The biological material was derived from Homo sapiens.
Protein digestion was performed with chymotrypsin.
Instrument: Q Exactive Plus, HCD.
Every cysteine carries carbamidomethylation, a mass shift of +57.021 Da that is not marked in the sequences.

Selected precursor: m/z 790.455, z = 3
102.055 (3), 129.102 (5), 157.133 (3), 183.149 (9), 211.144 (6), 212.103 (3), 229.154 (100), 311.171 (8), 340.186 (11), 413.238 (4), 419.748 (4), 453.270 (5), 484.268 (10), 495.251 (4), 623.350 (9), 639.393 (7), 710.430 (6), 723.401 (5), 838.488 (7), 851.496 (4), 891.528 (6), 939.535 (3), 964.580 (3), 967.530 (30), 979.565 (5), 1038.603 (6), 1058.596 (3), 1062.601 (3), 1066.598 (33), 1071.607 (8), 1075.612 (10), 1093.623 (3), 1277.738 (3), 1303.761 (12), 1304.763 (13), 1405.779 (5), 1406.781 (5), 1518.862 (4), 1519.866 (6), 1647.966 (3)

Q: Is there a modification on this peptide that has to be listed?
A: None.

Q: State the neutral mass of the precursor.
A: That works out to 2368.343 Da: (m/z − 1.00728) × 3.

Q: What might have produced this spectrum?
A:
1. ALNRIAAQEVPIEIKPVNPSPL, 99%

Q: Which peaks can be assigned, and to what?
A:
immonium E 102.055
a(2) 157.133
y(2)-H2O 211.144
internal NP 212.103
y(2) 229.154
internal PVN 311.171
internal PIE 340.186
y(4) 413.238
b(8)^2 419.748
internal PIEI 453.270
b(9)^2 484.268
b(6) 639.393
b(7) 710.430
y(7) 723.401
b(8) 838.488
y(8) 851.496
a(9) 939.535
y(9) 964.580
b(9) 967.530
a(10) 1038.603
b(20)-NH3^2 1062.601
b(10) 1066.598
y(10)-H2O 1075.612
y(10) 1093.623
y(12) 1303.761
y(12) iso1 1304.763
b(13) 1405.779
b(13) iso1 1406.781
b(14) 1518.862
b(14) iso1 1519.866

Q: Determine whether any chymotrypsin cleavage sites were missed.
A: Missed after L2; count 1.